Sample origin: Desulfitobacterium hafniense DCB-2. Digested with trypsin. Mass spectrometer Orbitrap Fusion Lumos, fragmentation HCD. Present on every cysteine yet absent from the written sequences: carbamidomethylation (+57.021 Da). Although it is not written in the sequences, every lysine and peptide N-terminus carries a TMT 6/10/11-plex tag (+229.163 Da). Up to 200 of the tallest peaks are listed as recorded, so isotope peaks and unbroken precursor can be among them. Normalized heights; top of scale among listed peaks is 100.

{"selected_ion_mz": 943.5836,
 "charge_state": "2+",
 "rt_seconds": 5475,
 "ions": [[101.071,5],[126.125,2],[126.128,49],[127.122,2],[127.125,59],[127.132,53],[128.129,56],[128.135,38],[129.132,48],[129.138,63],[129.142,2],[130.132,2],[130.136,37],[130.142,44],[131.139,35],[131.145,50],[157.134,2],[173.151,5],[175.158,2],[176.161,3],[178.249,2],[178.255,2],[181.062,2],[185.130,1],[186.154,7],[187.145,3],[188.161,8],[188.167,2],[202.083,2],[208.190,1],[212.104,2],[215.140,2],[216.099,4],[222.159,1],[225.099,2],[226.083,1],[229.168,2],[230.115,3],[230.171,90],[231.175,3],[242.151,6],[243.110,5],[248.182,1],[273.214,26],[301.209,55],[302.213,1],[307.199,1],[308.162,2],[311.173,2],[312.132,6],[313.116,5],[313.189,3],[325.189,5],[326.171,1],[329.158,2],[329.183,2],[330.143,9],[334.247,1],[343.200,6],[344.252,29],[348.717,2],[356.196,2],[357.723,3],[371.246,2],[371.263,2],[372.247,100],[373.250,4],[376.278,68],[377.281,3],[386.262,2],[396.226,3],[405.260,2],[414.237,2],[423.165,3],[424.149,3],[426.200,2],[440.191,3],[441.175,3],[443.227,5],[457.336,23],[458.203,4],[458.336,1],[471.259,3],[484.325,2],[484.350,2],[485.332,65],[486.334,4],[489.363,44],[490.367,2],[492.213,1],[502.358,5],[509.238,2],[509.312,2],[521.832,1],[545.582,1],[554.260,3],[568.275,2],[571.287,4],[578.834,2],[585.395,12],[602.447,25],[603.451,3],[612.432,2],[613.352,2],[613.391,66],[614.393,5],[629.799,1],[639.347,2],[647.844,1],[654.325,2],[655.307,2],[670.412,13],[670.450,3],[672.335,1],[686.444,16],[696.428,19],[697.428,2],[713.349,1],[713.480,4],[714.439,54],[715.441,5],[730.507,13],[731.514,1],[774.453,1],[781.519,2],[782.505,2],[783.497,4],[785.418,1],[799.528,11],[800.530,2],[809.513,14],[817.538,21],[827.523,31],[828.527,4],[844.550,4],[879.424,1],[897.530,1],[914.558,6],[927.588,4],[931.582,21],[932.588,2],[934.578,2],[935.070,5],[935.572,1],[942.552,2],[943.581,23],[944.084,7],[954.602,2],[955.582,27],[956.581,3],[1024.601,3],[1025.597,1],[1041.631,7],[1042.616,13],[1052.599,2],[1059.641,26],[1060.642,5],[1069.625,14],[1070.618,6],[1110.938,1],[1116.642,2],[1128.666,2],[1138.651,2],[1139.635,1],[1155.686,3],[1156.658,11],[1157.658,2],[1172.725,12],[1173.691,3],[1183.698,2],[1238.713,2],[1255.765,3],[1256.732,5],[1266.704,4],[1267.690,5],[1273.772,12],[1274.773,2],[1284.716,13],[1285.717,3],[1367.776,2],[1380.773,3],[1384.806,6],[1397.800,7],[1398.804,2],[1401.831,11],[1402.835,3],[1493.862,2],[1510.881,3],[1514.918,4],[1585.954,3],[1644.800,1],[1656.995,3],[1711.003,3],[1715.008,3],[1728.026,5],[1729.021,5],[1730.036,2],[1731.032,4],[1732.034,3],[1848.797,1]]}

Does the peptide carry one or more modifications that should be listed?
No, none to report.

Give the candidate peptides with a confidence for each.
AAIQTIQNSQLLK, high, 99%

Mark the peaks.
- y1, 376.278
- y2, 489.363
- y3, 602.447
- y4, 730.507
- y5, 817.538
- y6, 931.582
- y7, 1059.641
- y8, 1172.725
- y9, 1273.772
- y10, 1401.831
- y11, 1514.918
- y12, 1585.954
- b1, 301.209
- b2, 372.247
- b3, 485.332
- b4, 613.391
- b5, 714.439
- b6, 827.523
- b7, 955.582
- b8, 1069.625
- b9, 1156.658
- b10, 1284.716
- b11, 1397.800
- b12, 1510.881
- y4-NH3, 713.480
- y5-H2O, 799.528
- y6-NH3, 914.558
- y7-H2O, 1041.631
- y7-NH3, 1042.616
- y9-H2O, 1255.765
- y10-NH3, 1384.806
- b5-H2O, 696.428
- b6-H2O, 809.513
- b8-NH3, 1052.599
- b9-H2O, 1138.651
- b9-NH3, 1139.635
- b10-H2O, 1266.704
- b10-NH3, 1267.690
- b11-NH3, 1380.773
- b12-NH3, 1493.862
- a1, 273.214
- a2, 344.252
- a3, 457.336
- a4, 585.395
- a5, 686.444
- a7, 927.588
- a9, 1128.666
- prec-H2O(2+), 934.578
- prec-NH3(2+), 935.070
- prec(2+), 943.581
- int(AI-CO), 157.134
- int(AI), 185.130
- int(TI-CO), 187.145
- int(NS), 202.083
- int(QT-H2O), 212.104
- int(TI), 215.140
- int(SQ), 216.099
- int(QT), 230.115
- int(IQ), 242.151
- int(QN), 243.110
- int(SQL-H2O), 311.173
- int(QNS-H2O), 312.132
- int(AIQ), 313.189
- int(IQT-H2O), 325.189
- int(SQL), 329.183
- int(QNS), 330.143
- int(IQT), 343.200
- int(IQN), 356.196
- int(AIQT), 414.237
- int(IQNS), 443.227
- int(QNSQ), 458.203
- int(QTIQ), 471.259
- immonium Q, 101.071
- intact tag, 230.171
- reporter, 126.125
- reporter, 126.128
- reporter, 127.122
- reporter, 127.125
- reporter, 127.132
- reporter, 128.129
- reporter, 128.135
- reporter, 129.132
- reporter, 129.138
- reporter, 129.142
- reporter, 130.132
- reporter, 130.136
- reporter, 130.142
- reporter, 131.139
- reporter, 131.145
- intact tag iso1, 231.175
- b1 iso1, 302.213
- b2 iso1, 373.250
- y1 iso1, 377.281
- a3 iso1, 458.336
- b3 iso1, 486.334
- y2 iso1, 490.367
- y3 iso1, 603.451
- b4 iso1, 614.393
- b5-H2O iso1, 697.428
- b5 iso1, 715.441
- y4 iso1, 731.514
- y5-H2O iso1, 800.530
- b6 iso1, 828.527
- y6 iso1, 932.588
- prec-NH3(2+) iso1, 935.572
- prec(2+) iso1, 944.084
- b7 iso1, 956.581
- y7 iso1, 1060.642
- b9 iso1, 1157.658
- y9 iso1, 1274.773
- b10 iso1, 1285.717
- b11 iso1, 1398.804
- y10 iso1, 1402.835